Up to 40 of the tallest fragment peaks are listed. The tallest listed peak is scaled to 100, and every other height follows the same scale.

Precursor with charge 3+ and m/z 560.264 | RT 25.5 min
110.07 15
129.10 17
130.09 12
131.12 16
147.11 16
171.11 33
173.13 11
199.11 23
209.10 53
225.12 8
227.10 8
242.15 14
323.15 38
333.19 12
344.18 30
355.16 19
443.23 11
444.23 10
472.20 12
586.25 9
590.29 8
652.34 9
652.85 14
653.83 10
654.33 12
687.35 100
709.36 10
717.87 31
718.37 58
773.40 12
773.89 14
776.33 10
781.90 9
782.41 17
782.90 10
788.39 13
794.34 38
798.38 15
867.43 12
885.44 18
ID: AHNPTGTDPTPEQWK
Probability correct: 99%
Theoretical neutral mass: 1677.7747 Da
Matched intensity: 62%
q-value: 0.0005
Protein match: Aspartate aminotransferase, cytoplasmic (Got1, P05201)
Protein positions: 193-207
Measured neutral mass: 1677.770 Da
Peptide ends: one end was not made by the enzyme
Stretches of unproven order: A1-H2, P4-D8, E12-Q13
Fragment annotation:
110.07,imm H
129.10,y1-18
130.09,y1-17
147.11,y1
171.11,internal PT-28
199.11,internal PT
209.10,b2
227.10,internal PE
323.15,b3
333.19,y2
344.18,y5(2+)
355.16,internal PEQ
444.23,y3-17
472.20,internal PTGTD
590.29,y4
687.35,y5
776.33,b8-18
788.39,y6
794.34,b8
885.44,y7

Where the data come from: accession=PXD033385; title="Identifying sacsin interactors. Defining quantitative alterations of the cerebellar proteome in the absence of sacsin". Species in the dataset: Homo sapiens and Mus musculus. The sample: strain: C57BL/6; material: cerebellum; genotype: Sacs knockout; extract: whole tissue lysate (8 M urea); method: Orbitrap Exploris 480. Cleavage enzyme: trypsin. Fragmentation used: HCD.